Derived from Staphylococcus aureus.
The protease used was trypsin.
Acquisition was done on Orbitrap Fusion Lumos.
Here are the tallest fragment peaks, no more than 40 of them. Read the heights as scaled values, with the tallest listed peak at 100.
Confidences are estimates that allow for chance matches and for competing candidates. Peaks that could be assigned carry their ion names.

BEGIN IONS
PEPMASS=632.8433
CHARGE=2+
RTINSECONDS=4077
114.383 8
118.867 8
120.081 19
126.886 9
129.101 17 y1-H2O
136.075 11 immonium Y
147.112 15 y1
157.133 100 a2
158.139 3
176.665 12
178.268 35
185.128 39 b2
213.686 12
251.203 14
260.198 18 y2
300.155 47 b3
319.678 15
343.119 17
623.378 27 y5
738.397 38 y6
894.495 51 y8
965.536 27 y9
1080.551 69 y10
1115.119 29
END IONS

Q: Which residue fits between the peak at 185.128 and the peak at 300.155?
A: Gap 115.027: aspartate (D), residue mass 115.027.

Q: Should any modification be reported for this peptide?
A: None to report.

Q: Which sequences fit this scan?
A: ALDAGVDSYILK, 0.99